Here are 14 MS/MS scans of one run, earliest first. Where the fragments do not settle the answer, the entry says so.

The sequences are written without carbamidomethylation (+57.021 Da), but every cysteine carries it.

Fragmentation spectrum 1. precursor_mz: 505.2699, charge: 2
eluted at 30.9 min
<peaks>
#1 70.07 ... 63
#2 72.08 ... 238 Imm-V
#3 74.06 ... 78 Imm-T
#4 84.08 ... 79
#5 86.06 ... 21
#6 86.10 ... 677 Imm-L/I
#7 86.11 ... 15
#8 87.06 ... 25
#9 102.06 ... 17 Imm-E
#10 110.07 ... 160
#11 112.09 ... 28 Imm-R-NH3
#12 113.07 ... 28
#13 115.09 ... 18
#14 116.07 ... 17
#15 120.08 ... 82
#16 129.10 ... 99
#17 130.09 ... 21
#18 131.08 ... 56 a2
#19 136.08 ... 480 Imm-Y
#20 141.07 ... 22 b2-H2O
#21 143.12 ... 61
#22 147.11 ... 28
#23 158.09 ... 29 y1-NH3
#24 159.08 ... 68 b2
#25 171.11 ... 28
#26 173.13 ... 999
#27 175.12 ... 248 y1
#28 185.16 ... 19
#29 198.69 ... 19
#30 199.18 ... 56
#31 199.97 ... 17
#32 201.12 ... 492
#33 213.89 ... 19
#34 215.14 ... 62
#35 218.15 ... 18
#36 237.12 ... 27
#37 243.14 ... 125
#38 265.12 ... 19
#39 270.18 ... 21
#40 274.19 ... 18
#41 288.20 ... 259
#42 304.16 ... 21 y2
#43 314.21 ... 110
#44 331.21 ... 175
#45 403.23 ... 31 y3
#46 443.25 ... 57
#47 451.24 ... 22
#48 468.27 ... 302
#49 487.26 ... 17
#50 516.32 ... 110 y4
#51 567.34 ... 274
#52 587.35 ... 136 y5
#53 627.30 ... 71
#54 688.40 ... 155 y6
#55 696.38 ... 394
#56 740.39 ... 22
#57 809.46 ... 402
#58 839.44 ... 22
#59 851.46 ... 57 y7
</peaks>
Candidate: GTYTAIVER
Estimated confidence: 0.99

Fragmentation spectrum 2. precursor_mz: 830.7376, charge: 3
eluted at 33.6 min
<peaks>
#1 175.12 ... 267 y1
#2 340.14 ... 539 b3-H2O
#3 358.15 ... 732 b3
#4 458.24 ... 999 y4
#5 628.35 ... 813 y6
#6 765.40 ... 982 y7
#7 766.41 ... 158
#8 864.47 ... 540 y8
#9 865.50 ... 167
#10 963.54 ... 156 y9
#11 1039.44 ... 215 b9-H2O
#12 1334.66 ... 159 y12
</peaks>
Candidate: GYHHTTCISVNEQVVHGIPGER
Estimated confidence: 0.90

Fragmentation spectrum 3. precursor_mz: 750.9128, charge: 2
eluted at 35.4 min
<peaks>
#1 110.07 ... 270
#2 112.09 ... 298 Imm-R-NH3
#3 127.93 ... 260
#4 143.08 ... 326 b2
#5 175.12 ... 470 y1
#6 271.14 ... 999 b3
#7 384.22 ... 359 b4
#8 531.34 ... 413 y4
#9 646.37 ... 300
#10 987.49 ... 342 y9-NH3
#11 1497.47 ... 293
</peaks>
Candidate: AAQLLGVSDDTVRR
Estimated confidence: 0.90

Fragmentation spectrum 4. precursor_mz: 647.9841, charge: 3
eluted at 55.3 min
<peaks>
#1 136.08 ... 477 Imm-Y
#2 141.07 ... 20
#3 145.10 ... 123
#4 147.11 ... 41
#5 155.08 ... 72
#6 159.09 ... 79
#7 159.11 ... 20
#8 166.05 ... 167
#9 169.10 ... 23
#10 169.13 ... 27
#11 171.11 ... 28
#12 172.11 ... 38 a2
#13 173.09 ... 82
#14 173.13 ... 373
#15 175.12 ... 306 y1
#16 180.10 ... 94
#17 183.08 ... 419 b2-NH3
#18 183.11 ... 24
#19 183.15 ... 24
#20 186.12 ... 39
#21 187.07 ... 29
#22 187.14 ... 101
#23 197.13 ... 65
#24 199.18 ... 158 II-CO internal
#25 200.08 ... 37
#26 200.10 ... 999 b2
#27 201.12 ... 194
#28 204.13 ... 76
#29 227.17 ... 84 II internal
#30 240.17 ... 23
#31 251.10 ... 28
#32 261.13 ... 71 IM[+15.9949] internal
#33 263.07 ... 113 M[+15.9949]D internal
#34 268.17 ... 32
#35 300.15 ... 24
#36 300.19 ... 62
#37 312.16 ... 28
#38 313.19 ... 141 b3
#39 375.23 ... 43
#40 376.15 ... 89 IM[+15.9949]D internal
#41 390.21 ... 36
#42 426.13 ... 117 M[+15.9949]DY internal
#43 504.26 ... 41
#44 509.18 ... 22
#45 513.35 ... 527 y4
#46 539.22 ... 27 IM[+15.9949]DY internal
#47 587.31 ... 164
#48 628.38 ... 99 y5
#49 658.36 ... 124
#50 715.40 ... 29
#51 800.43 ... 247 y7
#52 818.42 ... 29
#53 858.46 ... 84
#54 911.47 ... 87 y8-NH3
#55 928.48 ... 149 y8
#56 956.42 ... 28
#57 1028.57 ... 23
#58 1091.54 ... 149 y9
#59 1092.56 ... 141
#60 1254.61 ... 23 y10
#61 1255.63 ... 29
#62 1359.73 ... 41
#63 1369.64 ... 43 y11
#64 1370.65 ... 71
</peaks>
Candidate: AQIIM[+15.9949]DYYQGDDPLKR
Estimated confidence: 0.99

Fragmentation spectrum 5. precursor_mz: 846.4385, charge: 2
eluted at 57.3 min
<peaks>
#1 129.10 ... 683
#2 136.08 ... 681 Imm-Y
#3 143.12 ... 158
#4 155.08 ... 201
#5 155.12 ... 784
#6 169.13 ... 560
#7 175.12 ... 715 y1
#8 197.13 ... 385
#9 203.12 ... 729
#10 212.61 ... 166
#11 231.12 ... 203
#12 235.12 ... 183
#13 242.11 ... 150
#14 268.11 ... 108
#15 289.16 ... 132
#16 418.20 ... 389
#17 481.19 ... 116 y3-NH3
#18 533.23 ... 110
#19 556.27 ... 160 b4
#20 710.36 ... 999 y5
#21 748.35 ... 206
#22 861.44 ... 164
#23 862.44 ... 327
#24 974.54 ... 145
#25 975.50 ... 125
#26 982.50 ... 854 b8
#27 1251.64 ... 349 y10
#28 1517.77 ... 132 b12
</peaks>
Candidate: FHRDVVIDLVCYR
Estimated confidence: 0.90

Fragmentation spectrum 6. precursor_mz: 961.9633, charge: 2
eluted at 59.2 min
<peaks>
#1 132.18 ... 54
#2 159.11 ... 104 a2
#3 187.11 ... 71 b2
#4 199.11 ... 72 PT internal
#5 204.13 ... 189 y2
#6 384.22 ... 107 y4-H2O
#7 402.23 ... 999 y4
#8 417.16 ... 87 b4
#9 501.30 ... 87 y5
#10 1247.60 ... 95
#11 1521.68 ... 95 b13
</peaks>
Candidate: SVDDMKDDFIQQVPTGK
Estimated confidence: 0.90

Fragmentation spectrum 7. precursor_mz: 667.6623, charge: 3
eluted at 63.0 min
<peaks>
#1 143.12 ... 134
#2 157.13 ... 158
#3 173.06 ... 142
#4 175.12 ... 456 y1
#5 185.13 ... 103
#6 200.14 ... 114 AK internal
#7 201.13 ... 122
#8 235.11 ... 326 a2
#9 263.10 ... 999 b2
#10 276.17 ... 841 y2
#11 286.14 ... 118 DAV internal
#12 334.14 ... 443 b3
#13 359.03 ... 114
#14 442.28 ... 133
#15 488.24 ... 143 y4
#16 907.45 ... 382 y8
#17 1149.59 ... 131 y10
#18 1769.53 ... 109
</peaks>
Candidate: FDAVFNSAEIGYAKPDTR
Estimated confidence: 0.90

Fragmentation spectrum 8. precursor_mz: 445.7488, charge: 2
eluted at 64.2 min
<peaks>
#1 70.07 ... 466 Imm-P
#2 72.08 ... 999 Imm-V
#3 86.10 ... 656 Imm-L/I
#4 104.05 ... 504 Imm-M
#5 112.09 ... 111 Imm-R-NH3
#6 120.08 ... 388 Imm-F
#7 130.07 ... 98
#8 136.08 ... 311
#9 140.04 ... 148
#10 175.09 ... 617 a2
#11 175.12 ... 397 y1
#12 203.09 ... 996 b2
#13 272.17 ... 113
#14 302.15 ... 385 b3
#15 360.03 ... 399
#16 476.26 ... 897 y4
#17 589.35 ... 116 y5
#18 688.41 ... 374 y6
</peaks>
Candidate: MAVLPFGR
Estimated confidence: 0.99

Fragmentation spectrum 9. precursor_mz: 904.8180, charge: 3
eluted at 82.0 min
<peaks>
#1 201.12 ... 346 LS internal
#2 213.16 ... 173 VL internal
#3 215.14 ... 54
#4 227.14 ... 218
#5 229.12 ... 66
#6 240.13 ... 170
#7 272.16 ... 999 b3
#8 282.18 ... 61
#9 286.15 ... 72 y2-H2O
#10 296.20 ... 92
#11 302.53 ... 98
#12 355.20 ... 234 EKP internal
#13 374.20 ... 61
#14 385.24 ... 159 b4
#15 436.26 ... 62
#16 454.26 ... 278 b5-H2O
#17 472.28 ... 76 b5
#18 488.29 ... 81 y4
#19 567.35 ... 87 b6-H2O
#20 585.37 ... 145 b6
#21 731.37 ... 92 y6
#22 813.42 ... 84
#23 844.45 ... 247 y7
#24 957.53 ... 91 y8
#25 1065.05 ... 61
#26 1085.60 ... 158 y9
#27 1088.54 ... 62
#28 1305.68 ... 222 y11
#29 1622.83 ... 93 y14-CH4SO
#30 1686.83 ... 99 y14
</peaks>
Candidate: TAVLSLLAEKPM[+15.9949]HGYQIINEIAER
Estimated confidence: 0.70
Runners-up: TAVLSLLSEKPMHGYQIINEIAER, 0.20
The evidence is split between these peptides.

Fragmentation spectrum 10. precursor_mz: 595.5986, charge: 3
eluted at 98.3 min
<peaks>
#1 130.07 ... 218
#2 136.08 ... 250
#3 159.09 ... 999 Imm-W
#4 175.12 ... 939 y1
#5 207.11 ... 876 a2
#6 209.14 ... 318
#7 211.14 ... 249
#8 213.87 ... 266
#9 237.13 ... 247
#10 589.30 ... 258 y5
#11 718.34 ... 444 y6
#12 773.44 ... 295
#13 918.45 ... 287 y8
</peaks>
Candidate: SFDAEWMTVEEAVDR
Estimated confidence: 0.90

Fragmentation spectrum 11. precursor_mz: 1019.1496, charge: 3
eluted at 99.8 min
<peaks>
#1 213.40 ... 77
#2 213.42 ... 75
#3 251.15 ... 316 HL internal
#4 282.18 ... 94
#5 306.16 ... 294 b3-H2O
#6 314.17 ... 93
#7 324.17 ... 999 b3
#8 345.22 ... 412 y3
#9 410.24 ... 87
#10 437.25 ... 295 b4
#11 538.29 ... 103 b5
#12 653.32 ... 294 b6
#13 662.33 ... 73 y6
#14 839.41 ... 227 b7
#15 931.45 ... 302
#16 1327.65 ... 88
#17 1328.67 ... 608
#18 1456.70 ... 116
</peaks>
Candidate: SVHLTDWPDEAQFPAADEIRDAMDAVR
Estimated confidence: 0.90

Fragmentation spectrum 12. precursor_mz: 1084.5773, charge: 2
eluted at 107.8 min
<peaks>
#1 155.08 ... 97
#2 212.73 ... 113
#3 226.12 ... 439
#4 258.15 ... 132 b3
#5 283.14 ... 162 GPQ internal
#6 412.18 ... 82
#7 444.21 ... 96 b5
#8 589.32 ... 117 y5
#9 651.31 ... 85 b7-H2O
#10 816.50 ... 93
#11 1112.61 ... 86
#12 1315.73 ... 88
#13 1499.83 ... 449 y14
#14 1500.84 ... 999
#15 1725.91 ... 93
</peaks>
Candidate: SGLEGPQPSSQALTLLAELEK
Estimated confidence: 0.90

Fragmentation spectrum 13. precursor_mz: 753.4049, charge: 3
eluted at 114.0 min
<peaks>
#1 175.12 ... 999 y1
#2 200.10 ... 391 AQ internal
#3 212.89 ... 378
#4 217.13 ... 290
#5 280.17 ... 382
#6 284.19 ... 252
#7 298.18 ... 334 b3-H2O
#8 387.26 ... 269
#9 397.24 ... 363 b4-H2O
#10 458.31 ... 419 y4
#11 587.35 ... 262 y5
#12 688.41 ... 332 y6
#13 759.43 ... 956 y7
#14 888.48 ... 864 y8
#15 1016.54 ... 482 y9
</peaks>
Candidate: LTTVVQPFDGLAQEATEALVR
Estimated confidence: 0.90

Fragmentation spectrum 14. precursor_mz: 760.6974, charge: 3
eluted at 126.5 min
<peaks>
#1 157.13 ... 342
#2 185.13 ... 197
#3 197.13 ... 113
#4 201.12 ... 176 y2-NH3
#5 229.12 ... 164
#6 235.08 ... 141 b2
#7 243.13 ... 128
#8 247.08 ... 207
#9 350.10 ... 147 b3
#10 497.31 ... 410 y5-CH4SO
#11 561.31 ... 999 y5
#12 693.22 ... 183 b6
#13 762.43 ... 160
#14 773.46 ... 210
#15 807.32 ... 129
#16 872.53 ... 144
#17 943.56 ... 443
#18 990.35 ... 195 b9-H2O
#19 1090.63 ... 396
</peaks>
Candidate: M[+15.9949]SDPDMIDSIIDAVSIPVM[+15.9949]AK
Estimated confidence: 0.55

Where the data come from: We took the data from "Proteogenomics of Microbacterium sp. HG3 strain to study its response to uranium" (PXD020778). Biological source: Microbacterium sp. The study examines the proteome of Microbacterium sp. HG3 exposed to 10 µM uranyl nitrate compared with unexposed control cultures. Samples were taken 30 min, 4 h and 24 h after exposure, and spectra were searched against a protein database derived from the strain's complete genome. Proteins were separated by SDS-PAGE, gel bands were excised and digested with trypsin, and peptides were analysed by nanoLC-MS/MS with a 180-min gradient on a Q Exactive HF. The sample was digested using trypsin. Note that the instrument was Q Exactive HF.